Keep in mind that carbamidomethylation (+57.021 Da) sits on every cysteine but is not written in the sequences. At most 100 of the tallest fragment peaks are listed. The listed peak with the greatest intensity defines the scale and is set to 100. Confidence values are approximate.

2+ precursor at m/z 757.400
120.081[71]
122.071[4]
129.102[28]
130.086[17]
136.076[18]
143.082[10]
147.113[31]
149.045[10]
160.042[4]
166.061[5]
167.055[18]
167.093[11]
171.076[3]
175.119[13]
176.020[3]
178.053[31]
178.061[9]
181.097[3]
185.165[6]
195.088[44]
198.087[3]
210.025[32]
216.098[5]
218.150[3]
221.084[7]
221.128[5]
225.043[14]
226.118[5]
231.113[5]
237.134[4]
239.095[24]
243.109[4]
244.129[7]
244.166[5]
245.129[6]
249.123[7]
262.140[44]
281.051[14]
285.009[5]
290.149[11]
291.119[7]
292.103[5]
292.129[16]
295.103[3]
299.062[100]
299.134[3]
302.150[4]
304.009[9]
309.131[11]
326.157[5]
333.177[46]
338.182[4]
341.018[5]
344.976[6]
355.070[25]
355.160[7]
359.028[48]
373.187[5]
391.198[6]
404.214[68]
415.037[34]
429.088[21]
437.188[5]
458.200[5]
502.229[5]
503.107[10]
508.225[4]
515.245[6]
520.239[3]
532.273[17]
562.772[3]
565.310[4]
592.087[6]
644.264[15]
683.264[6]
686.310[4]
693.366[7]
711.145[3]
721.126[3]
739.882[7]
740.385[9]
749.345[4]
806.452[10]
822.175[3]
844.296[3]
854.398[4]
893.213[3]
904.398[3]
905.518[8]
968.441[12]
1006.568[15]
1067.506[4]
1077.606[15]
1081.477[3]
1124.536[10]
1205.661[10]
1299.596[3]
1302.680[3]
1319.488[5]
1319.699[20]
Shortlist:
  GHNQATVLQNLYR (confident, 99%)
Modifications: none
Calculated monoisotopic mass: 1512.7797 Da
From protein: Protein maelstrom homolog (MAEL, Q96JY0)
Observed mass: 1512.785 Da
Labelled peaks: b2 (195.088); y11 (1319.699); immonium Y (136.076); b10²⁺ (532.273); y8 (1006.568); y9 (1077.606); y1 (175.119); a2 (167.093); b3 (309.131); y6 (806.452); y10 (1205.661); y7 (905.518); b3-H2O (291.119); y5 (693.366); b4 (437.188); b3-NH3 (292.103); y2 (338.182); y4 (565.310); b5 (508.225); y11-NH3 (1302.680)

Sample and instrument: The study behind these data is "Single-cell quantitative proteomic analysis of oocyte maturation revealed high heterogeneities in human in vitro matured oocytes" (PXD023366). The analysed material came from Homo sapiens. Sample conditions: material: oocyte (single cell); time: metaphase II; treatment: in vivo maturation. The digestion used trypsin. The peptide ions were fragmented by HCD; the mass spectrometer was Q Exactive HF.